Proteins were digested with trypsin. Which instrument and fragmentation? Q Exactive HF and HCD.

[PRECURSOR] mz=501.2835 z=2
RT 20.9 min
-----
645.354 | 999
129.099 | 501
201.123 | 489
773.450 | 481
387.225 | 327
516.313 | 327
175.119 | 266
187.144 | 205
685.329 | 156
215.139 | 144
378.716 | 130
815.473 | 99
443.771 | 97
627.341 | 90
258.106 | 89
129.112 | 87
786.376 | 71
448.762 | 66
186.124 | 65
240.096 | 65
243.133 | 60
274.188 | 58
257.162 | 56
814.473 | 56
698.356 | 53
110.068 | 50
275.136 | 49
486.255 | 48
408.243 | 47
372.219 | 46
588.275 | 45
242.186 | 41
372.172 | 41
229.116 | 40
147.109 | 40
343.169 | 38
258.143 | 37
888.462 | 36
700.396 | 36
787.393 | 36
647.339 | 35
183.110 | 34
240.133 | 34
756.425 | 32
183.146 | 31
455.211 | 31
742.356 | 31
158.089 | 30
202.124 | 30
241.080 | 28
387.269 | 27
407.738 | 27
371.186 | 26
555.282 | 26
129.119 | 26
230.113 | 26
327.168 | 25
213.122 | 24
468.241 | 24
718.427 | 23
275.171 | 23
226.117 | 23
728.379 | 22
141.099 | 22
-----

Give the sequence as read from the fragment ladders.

The precursor, m/z 501.2835 with charge state 2+, has neutral mass 1000.552 Da.

In the y series, reading runs from the C-terminus and begins at water plus a proton (19.018):
y1 175.119: +156.101 = R
y2 274.188: +99.069 = V
y3 387.269: +113.081 = L/I
y4 516.313: +129.044 = E
y5 645.354: +129.041 = E
y6 773.450: +128.096 = K
Spacing between the final y ion and MH+: 228.11 = perhaps D + L/I, or E + V, or M + P (order unknown)

For the b series, read from the N-terminus and start from a proton (1.007):
b2 229.116: +228.109 = perhaps D + L/I, or E + V, or M + P (order unknown)
b4 486.255: +257.139 = perhaps E + K, or R + T (order unknown)
b6 728.379: +242.124 = perhaps E + L/I, or K + N (order unknown)
The last b ion falls 255.17 short of MH+ minus water, which corresponds to perhaps R + V (order unknown)

Combined: <gap 228.109>KEELVR. These steps give only the mass of each gap. I and L are not distinguished.

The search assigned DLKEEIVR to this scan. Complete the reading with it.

228.109 = DL (calculated 228.111)
The peptide's calculated mass is 1000.555 Da.

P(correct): 99%
Labelled peaks:
  129.112 imm. R
  175.119 y1
  201.123 a2
  202.124 a2 iso1
  215.139 int. EI-CO
  229.116 b2
  240.133 int. KE-H2O
  242.186 int. LK
  243.133 int. EI
  257.162 y2-NH3
  258.143 int. KE
  274.188 y2
  378.716 y6-NH3++
  387.225 y6++
  387.269 y3
  443.771 y7++
  468.241 b4-H2O
  486.255 b4
  516.313 y4
  627.341 y5-H2O
  645.354 y5
  728.379 b6
  756.425 y6-NH3
  773.450 y6